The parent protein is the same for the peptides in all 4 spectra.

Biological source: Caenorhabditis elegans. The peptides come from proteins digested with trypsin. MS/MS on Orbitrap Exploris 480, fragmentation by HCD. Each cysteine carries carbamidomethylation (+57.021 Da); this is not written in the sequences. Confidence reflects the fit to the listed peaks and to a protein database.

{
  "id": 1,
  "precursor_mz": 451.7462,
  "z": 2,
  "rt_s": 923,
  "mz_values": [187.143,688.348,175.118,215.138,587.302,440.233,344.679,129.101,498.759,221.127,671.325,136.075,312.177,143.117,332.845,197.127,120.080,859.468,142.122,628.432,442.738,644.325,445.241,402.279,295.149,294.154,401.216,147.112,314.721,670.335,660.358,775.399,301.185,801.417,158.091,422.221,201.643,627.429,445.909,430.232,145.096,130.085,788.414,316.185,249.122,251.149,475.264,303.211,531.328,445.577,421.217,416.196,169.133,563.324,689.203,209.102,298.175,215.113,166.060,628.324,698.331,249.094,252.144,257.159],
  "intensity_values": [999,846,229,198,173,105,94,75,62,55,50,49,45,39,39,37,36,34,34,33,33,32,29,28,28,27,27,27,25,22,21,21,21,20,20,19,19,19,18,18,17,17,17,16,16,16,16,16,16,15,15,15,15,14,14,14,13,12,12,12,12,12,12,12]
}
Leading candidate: TITFQHR
Reliability: 99%
Also possible: none
Ion assignments:
y1 +R 175.12
y2 +H 312.18
y3 +Q 440.23
y4 +F 587.30
y4++ 294.15
y5 +T 688.35
y5++ 344.68
y6++ +I 401.22
b2 +TI 215.14
b3 +T 316.19
y1-NH3 158.09
y2-NH3 295.15
y3-H2O 422.22
y5-H2O 670.34
y5-NH3 671.33
b2-H2O 197.13
b3-H2O 298.18
b4-H2O 445.24
a2 187.14
precursor-H2O++ 442.74
int(TF-CO) 221.13
int(TF) 249.12
imm F 120.08

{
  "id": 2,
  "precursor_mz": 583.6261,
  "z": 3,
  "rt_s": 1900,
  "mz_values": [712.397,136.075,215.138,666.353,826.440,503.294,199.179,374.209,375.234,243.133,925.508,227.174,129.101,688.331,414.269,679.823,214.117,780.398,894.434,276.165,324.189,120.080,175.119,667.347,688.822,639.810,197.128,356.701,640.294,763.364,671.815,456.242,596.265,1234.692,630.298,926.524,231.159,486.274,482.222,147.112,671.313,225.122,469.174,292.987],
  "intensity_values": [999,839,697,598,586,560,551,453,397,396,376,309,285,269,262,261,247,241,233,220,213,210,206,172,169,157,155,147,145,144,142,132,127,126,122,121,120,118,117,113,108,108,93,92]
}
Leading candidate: IIM(+15.99)PPGTENNYQVTR
Reliability: 99%
Also possible: none
Ion assignments:
y1 +R 175.12
y2 +T 276.17
y3 +V 375.23
y4 +Q 503.29
y5 +Y 666.35
y6 +N 780.40
y7 +N 894.43
y11++ 639.81
y12++ +P 688.33
b2 +II 227.17
b3 +M(+15.99) 374.21
y6-NH3 763.36
y12-NH3++ 679.82
a2 199.18
int(PPGTE) 482.22
int(PPGTEN) 596.27
imm Y 136.08

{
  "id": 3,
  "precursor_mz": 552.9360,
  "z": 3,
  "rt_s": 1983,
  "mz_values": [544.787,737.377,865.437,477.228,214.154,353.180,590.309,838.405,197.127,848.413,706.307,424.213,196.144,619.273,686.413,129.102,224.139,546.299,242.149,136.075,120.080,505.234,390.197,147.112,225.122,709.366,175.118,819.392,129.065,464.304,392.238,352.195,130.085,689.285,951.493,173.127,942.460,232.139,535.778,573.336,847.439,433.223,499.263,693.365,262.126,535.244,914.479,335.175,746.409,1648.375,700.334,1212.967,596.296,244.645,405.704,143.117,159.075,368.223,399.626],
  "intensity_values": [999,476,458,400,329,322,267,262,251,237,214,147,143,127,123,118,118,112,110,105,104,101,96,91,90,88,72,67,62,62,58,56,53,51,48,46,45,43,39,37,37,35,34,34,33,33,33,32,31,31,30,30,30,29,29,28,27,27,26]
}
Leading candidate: IRFEYELSNSNER
Reliability: 99%
Also possible: none
Ion assignments:
y1 +R 175.12
y4 +SNE 505.23
y5 +N 619.27
y6 +S 706.31
y7 +L 819.39
b4 546.30
b5 +Y 709.37
b6 +E 838.41
b7 +L 951.49
y6-NH3 689.29
imm F 120.08
imm Y 136.08

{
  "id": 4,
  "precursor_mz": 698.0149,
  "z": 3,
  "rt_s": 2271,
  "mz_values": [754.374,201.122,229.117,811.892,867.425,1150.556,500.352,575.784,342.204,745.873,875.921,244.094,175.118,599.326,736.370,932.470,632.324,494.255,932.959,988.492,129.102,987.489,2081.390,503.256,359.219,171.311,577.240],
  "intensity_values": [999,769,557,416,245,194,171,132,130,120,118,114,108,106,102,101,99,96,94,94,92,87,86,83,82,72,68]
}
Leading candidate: DLLQDPFIYHNHHSISR
Reliability: 99%
Also possible: none
Ion assignments:
y1 +R 175.12
y5 599.33
y6 +H 736.37
y8 +HN 987.49
y8++ 494.26
y9 +Y 1150.56
y9++ 575.78
y10++ +I 632.32
y12++ +PF 754.37
y13++ +D 811.89
y14++ +Q 875.92
y15++ +L 932.47
b2 +DL 229.12
b3 +L 342.20
y12-NH3++ 745.87
y14-NH3++ 867.43
a2 201.12
int(QD) 244.09
y8 13C 988.49

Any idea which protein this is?
Mitogen-activated protein kinase kinase kinase nsy-1 (nsy-1, Q21029).

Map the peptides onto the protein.
TITFQHR (215-221), IRFEYELSNSNER (655-667), DLLQDPFIYHNHHSISR (918-934), IIMPPGTENNYQVTR (1379-1393).

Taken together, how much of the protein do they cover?
They account for 52 of the protein's 1498 residues (3%).